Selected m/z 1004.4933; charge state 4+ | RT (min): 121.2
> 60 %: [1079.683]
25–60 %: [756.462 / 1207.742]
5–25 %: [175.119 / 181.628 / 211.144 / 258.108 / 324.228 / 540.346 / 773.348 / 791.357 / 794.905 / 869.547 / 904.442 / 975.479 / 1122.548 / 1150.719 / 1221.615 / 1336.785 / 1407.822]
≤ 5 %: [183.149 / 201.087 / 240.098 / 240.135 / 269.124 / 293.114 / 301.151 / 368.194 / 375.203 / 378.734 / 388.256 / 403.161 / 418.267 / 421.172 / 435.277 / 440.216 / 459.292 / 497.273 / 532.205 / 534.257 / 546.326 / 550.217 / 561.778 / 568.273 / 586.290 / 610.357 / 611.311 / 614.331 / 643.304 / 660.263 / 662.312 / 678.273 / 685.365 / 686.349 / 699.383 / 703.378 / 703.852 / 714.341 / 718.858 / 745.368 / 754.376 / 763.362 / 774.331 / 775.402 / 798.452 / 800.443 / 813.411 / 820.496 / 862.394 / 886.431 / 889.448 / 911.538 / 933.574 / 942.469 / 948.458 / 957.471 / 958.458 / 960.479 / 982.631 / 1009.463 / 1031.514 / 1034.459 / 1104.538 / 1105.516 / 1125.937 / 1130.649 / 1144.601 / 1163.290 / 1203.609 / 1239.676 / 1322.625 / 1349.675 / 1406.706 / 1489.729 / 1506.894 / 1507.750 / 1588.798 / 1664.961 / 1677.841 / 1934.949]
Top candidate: EATPLSSSGPPAADLMSSALLIDMQPSSLLASAEPEMSGR
Confidence: low
Observed mass: 4013.944 Da
Fragment ions: y1 (175.12) | b2 (201.09) | b7 (686.35) | y10 (1034.46) | y39-NH3++ (1934.95)
Probably mixed in: EQYEQILAFVQGTVAEGAPIIPISAQLK, 3+, precursor 1005.22. Ions: b2 (258.11) | y3 (388.26) | b3 (421.17) | y4 (459.29) | y5 (546.33) | b4 (550.22) | b5 (678.27) | y7 (756.46) | b6 (791.36) | y8 (869.55) | b7 (904.44) | b8 (975.48) | y9 (982.63) | y10 (1079.68) | b9 (1122.55) | y11 (1150.72) | y12 (1207.74) | b10 (1221.62) | y13 (1336.79) | b11 (1349.68) | y14 (1407.82) | y15 (1506.89) | b13 (1507.75) | y17 (1664.96) | b15 (1677.84)

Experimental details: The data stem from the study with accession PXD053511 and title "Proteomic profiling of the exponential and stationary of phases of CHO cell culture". The sample was sourced from Cricetulus griseus. Proteins were digested with trypsin. Data were collected with HCD fragmentation on Orbitrap Eclipse.